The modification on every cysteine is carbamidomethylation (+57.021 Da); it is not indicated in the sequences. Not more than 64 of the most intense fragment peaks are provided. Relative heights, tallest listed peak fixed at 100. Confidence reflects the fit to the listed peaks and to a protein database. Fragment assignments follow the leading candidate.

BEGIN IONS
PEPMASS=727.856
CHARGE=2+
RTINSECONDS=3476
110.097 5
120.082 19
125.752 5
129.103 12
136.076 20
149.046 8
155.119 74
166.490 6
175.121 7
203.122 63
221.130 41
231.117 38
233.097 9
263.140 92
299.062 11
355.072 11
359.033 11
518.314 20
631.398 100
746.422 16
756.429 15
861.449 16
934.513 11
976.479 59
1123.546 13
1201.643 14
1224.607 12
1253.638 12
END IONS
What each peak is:
263.140	y2 +PF
518.314	y4 +RV
631.398	y5 +I
746.422	y6 +D
861.449	y7 +D
976.479	y8 +D
1123.546	y9 +F
231.117	b2 +VM
203.122	a2
233.097	internal MT
120.082	imm F
Peptide call: VMTFDDDIRVPF (0.99)
PTMs: none
Chemical formula: C66H99N15O20S
Calculated monoisotopic mass: 1453.6912 Da
Bond coverage: 8 of 11
Organism: Homo sapiens
Measured neutral mass: 1453.697 Da
Residues whose order the peaks leave open: V1-M2, R9-V10, P11-F12

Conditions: The sample material stems from Homo sapiens. Fragmentation by HCD.